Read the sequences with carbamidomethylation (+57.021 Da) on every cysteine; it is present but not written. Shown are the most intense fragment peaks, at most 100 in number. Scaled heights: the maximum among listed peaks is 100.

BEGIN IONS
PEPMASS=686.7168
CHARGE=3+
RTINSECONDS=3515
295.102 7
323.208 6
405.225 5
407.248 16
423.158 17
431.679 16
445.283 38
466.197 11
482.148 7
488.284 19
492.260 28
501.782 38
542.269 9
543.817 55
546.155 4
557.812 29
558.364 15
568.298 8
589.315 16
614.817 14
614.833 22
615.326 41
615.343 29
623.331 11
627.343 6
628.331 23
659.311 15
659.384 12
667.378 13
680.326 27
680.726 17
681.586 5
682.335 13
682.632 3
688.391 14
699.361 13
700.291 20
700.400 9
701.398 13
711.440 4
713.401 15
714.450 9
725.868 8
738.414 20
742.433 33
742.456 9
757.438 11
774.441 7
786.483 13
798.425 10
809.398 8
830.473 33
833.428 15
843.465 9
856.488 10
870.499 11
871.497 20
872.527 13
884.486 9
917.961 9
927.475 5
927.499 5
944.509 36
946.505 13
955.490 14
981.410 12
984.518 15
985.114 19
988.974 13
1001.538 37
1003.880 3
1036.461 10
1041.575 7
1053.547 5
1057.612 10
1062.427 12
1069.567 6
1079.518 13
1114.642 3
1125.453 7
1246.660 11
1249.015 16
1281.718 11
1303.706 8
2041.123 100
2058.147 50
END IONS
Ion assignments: 445.283 [y4] | 558.364 [y5 +I] | 830.473 [y8 +GNT] | 944.509 [y9 +N] | 1057.612 [y10 +I] | 623.331 [y12++ +GM] | 742.456 [b7] | 407.248 [b8++ +A] | 870.499 [b9 +G] | 1001.538 [b10 +M] | 1114.642 [b11 +I] | 557.812 [b11++] | 614.833 [b12++ +N] | 927.499 [y9-NH3] | 614.817 [y12-NH3++] | 984.518 [b10-NH3] | 798.425 [b16-H2O++] | 714.450 [a7] | 680.726 [prec-H2O+++] | 2058.147 [prec]
First choice: KKGDTVLAGMINGNTIAQVK
How sure: 0.90
Modified residues: none
Precursor error: -0.8 ppm
Taxon: Flavobacterium johnsoniae
Precursor neutral mass: 2057.129 Da

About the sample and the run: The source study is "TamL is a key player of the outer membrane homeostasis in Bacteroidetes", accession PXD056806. In terms of species, the sample is from Flavobacterium johnsoniae. Proteins were digested with trypsin. Run on timsTOF Pro.